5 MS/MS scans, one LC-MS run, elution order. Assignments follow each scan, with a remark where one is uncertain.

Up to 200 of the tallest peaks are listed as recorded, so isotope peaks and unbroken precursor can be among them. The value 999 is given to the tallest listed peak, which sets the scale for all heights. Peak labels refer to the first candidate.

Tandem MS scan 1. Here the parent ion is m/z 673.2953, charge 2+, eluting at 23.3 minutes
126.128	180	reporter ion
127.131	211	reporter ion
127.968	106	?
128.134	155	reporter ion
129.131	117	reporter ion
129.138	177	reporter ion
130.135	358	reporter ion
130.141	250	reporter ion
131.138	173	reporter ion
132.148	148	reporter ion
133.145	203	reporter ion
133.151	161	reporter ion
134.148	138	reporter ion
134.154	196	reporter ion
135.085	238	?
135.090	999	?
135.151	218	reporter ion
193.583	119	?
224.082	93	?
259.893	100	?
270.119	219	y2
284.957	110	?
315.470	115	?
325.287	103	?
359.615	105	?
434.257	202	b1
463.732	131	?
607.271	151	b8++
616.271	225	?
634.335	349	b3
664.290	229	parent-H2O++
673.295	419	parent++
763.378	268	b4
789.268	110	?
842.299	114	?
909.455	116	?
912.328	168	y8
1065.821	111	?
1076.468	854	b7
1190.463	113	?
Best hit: (+304.21)-EAEEES(-18.01)DHN
P(correct): 0.80
Competing matches: (+304.21)-EAEEE(-18.01)SDHN 0.05; anything else 0.15
Same sequence; the site is what is uncertain.
From protein: Eukaryotic translation initiation factor 4 gamma 1 (EIF4G1, Q04637)

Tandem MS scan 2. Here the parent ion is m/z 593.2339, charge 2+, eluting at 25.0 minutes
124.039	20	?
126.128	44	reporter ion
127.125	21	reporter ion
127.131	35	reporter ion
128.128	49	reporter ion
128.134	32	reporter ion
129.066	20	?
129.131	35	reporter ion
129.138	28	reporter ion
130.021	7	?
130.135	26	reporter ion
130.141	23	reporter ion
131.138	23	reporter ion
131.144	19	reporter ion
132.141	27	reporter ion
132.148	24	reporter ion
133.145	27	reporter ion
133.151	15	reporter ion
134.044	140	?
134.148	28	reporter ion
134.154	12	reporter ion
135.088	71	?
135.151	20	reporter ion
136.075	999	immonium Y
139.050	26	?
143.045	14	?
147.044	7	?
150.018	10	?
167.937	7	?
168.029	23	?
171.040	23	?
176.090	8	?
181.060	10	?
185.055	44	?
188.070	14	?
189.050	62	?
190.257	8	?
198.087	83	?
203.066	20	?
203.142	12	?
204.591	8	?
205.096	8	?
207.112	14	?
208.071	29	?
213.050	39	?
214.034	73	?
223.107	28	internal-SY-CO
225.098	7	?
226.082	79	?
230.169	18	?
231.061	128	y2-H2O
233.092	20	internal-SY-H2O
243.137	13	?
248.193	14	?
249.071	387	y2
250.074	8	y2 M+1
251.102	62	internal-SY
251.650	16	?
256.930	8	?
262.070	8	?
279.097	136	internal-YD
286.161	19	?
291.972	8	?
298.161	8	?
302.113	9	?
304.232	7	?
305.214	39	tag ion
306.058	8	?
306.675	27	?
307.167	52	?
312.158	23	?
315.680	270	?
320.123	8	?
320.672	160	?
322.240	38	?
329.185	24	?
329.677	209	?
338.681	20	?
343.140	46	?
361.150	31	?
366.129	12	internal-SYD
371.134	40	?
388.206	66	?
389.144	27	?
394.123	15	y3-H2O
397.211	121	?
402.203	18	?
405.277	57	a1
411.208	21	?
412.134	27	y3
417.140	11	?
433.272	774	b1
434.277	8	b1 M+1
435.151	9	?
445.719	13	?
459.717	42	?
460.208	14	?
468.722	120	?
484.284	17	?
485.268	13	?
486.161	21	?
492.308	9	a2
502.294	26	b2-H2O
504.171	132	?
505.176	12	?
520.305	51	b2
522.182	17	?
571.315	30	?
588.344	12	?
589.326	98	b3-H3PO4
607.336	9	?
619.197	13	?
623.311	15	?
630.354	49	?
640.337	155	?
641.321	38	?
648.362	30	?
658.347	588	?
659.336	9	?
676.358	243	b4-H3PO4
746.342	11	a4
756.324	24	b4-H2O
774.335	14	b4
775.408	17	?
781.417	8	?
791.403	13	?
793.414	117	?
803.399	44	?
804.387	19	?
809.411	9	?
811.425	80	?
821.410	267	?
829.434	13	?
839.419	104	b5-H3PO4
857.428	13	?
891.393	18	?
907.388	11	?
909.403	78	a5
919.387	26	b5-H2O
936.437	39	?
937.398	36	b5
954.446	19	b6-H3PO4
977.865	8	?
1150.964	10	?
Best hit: (+304.21)-QSS(+79.97)SYDD
P(correct): 0.90
Competing matches: (+304.21)-QSSS(+79.97)YDD 0.05
Same sequence; the site is what is uncertain.
Bond coverage: 4 of 6 | From protein: RalBP1-associated Eps domain-containing protein 1 (REPS1, Q96D71) | Order taken from the database: S3-S4

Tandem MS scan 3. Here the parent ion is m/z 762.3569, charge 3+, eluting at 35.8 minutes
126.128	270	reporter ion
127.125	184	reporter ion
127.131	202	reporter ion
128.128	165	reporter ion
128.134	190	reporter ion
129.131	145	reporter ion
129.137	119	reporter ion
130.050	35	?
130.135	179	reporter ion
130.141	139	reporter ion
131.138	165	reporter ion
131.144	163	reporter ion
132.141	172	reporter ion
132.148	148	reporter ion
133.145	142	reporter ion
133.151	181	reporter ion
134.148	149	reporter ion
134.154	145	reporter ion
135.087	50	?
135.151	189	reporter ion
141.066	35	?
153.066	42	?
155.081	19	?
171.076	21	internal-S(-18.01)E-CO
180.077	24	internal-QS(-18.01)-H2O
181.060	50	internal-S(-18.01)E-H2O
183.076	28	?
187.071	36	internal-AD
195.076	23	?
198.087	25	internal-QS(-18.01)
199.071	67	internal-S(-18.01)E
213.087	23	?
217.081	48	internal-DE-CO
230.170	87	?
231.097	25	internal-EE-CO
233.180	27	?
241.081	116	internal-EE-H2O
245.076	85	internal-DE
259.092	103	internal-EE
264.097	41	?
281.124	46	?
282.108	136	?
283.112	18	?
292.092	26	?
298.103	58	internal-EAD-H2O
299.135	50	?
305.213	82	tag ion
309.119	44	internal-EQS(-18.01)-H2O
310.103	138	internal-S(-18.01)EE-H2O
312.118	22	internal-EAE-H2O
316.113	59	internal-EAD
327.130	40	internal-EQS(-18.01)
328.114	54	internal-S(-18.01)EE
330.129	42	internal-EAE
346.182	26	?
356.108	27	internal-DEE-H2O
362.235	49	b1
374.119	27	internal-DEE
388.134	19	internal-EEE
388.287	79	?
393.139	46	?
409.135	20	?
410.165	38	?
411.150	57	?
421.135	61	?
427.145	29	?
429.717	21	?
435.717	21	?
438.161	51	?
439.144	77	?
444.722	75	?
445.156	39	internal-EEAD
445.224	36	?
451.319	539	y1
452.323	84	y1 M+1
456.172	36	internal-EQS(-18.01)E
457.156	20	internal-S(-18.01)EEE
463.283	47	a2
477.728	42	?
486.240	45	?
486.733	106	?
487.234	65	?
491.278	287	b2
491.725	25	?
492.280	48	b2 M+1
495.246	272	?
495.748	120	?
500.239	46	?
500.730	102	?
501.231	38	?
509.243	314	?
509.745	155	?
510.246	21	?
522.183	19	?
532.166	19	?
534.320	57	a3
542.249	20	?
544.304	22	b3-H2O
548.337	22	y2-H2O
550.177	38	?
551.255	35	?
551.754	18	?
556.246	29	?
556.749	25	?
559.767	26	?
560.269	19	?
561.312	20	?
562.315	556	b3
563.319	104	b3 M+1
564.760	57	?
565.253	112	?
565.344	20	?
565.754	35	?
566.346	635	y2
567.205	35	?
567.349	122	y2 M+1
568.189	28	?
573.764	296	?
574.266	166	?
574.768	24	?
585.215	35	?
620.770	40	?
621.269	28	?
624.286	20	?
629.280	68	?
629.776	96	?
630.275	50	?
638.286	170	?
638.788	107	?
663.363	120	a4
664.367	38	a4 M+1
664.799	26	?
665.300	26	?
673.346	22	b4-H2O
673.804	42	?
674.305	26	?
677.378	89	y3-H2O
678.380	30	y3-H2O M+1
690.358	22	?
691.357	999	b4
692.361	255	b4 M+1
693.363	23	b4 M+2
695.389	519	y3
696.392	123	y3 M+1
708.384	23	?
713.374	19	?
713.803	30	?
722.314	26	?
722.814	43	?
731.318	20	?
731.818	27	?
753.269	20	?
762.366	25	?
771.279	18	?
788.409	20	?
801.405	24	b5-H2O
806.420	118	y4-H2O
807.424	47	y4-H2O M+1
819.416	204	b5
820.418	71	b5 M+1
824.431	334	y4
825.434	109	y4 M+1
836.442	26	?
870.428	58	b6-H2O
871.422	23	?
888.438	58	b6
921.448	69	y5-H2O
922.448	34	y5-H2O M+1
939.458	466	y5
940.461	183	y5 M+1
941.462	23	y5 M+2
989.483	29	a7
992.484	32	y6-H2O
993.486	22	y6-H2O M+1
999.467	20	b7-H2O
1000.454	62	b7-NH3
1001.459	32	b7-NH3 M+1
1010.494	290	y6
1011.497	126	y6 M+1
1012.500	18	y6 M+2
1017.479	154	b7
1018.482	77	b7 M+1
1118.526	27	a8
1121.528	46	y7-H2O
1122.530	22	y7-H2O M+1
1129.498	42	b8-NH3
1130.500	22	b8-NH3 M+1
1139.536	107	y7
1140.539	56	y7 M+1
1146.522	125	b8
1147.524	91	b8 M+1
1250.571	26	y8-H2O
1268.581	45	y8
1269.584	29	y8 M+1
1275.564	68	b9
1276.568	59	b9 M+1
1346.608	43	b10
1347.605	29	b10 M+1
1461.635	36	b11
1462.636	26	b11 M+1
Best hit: (+304.21)-GEAEQS(-18.01)EEEADEEDK(+304.21)
P(correct): 0.90
Competing matches: none
Bond coverage: 14 of 14 | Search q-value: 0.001 | From protein: Microtubule-associated protein 1B (MAP1B, P46821) | Order taken from the database: none

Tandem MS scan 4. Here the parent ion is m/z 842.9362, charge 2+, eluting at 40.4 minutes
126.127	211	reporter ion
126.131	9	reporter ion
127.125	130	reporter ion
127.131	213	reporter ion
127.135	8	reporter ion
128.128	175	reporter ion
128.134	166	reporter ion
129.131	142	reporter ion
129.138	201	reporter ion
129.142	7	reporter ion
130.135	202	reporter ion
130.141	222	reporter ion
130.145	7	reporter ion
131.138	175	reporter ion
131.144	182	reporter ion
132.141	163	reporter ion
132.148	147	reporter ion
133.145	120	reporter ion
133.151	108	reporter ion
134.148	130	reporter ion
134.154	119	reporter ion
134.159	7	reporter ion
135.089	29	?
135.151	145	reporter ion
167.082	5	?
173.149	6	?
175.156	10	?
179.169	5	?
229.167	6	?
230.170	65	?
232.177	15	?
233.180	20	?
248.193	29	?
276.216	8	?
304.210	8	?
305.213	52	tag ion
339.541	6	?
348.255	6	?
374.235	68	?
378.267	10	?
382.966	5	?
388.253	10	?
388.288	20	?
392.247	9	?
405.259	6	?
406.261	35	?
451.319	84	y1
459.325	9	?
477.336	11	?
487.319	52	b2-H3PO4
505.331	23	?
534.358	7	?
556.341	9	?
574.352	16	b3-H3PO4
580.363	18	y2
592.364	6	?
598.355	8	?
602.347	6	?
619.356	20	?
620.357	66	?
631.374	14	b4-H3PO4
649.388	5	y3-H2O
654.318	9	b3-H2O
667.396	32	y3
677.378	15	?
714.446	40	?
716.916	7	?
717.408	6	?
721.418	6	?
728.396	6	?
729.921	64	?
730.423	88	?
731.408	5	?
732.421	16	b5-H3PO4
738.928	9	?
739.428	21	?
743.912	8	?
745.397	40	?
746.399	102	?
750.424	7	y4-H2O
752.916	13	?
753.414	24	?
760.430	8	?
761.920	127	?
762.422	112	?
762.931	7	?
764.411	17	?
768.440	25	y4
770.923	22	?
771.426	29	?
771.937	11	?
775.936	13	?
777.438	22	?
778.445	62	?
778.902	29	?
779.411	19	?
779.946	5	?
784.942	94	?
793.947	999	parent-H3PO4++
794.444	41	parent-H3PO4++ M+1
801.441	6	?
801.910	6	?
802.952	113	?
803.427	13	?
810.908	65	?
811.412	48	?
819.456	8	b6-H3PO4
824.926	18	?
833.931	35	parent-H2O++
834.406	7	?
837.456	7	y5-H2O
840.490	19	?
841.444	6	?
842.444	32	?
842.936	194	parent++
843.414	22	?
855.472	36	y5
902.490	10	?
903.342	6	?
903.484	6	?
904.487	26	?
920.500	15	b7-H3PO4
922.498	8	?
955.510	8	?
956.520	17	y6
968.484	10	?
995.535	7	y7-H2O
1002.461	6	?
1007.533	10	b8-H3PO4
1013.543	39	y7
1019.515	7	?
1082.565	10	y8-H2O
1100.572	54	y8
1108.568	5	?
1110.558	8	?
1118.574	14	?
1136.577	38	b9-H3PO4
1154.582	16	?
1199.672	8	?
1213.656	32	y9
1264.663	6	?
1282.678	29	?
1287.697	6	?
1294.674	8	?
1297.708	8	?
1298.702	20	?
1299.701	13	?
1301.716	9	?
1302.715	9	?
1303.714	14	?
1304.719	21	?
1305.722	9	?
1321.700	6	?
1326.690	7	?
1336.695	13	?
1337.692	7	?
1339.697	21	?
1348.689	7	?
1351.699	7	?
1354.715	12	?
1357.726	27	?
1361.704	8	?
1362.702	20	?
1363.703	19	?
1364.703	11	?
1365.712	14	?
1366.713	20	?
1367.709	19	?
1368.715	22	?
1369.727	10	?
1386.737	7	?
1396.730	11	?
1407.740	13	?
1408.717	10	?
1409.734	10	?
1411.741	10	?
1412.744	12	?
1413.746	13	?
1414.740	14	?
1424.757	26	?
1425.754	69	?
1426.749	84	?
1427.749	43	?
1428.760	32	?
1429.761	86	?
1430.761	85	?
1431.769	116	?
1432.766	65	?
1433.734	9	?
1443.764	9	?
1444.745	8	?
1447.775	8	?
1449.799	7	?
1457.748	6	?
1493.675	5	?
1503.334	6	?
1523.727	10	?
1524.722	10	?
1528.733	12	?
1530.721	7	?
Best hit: (+304.21)-S(+79.97)ISGTSTSEK(+304.21)
P(correct): 0.99
Competing matches: none
Bond coverage: 9 of 9 | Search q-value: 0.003 | From protein: Ras GTPase-activating protein nGAP (RASAL2, Q9UJF2) | Order taken from the database: none

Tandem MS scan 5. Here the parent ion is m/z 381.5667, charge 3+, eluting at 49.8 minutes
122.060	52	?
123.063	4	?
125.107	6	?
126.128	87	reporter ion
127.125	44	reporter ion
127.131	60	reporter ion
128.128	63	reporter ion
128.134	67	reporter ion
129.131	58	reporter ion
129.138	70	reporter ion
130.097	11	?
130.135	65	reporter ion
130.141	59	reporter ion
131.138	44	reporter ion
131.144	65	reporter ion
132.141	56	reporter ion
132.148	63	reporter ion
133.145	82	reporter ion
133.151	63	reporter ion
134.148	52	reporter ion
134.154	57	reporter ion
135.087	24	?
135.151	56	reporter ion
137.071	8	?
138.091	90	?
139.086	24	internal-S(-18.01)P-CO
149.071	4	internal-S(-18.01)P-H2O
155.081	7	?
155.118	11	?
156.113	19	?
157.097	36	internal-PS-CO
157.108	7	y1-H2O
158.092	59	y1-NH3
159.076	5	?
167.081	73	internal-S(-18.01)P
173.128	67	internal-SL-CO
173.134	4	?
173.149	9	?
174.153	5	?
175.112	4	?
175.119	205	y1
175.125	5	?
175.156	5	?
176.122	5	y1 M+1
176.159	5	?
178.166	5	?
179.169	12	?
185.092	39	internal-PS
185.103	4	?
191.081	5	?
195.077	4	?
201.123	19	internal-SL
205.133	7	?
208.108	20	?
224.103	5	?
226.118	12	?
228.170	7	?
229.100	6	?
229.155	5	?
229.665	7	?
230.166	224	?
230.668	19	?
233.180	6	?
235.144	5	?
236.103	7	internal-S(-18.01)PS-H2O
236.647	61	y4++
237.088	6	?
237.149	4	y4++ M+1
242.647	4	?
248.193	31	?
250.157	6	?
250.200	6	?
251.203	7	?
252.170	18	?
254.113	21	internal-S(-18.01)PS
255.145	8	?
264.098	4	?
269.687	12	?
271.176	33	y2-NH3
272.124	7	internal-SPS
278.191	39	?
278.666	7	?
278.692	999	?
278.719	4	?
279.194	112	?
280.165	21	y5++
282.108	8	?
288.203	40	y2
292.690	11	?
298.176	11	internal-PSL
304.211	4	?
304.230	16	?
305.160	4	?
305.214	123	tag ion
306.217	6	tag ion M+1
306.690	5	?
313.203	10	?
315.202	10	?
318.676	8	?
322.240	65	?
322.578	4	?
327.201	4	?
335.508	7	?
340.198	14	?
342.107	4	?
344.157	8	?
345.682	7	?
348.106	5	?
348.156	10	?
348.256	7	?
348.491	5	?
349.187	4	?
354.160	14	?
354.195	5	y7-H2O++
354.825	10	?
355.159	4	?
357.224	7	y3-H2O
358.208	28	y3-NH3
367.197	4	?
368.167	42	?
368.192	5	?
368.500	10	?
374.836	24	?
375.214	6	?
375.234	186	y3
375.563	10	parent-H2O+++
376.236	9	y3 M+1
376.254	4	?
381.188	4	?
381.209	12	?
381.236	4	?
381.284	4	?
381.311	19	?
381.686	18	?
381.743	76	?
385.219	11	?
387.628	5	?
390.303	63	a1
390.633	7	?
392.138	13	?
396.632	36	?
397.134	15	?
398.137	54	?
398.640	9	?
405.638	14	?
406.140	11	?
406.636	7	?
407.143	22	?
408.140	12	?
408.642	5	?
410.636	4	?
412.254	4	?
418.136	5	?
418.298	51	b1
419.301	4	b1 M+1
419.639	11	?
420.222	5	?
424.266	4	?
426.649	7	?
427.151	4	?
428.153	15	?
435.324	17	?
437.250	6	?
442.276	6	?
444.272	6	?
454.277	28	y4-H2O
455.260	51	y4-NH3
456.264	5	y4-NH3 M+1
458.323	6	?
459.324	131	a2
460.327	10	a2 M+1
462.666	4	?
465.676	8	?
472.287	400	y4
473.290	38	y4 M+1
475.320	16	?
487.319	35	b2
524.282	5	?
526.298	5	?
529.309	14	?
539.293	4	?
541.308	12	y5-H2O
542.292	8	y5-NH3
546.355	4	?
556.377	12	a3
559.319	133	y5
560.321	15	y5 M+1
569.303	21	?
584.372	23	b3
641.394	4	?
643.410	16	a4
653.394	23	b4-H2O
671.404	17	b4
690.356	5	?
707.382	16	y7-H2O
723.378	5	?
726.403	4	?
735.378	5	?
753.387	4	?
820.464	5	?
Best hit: (+304.21)-LS(-18.01)PSPSLR
P(correct): 0.90
Competing matches: none
Bond coverage: 7 of 7 | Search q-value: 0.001 | From protein: Zinc finger CCCH domain-containing protein 13 (ZC3H13, Q5T200) | Order taken from the database: none

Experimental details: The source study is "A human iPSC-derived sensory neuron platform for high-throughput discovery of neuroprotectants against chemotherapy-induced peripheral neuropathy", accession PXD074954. Source organism: Homo sapiens. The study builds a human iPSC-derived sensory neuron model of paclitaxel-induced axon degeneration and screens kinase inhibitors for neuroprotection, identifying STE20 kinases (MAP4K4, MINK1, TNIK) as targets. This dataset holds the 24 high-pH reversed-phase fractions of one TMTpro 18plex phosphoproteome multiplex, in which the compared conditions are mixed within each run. Recorded for this sample: run type: fraction series; extract: Fe-NTA phosphopeptide enrichment; fraction: 6. Digestion enzyme: trypsin. Setup: Orbitrap Ascend, HCD.